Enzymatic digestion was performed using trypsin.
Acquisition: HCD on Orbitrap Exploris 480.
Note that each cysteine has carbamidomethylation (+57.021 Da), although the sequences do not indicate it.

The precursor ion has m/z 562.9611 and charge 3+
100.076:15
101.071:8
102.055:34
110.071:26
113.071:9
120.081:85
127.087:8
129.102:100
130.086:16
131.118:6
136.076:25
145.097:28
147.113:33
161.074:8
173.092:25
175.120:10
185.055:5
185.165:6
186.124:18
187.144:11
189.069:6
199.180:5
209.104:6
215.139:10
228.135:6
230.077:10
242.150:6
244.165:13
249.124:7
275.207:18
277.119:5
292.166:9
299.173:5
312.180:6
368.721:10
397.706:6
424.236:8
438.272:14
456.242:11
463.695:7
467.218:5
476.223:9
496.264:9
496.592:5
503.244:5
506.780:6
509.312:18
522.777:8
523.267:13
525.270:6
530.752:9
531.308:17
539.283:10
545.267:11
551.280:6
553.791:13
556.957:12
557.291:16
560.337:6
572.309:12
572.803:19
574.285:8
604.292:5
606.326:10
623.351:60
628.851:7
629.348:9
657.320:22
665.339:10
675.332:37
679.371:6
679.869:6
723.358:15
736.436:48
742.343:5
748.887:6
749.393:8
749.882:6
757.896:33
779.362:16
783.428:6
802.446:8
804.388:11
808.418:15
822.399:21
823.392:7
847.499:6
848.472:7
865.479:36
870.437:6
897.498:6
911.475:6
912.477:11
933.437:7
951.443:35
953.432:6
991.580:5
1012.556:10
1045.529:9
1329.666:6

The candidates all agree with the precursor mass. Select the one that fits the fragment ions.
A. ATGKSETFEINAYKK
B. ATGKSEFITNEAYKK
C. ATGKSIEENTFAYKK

Answer: A (ATGKSETFEINAYKK). b and y ions matched: 21 for A, 12 for B and 9 for C.

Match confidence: 99%
Interpreted peaks:
129.10 y(1)-H2O
120.08 imm F
623.35 y(5)
736.44 y(6)
675.33 b(7)
865.48 y(7)
951.44 b(9)
102.06 imm E
147.11 y(1)
757.90 y(13)++
145.10 a(2)
173.09 b(2)
136.08 imm Y
657.32 b(7)-H2O
822.40 b(8)
509.31 y(4)
275.21 y(2)
186.12 int. GK
557.29 parent-H2O+++ M+1
130.09 y(1)-NH3
808.42 y(14)++
438.27 y(3)
556.96 parent-H2O+++
804.39 b(8)-H2O
368.72 y(6)++
1012.56 y(8)
665.34 y(11)++
539.28 y(14)+++
606.33 y(5)-NH3
292.17 int. YK
476.22 b(9)++
574.29 b(6)
424.24 y(7)-H2O++
749.39 y(13)-H2O++ M+1
933.44 b(9)-H2O
249.12 int. TF
1329.67 y(11)
506.78 y(8)++
312.18 y(5)++
228.14 int. IN
748.89 y(13)-H2O++
299.17 int. INA
467.22 b(9)-H2O++
277.12 int. FE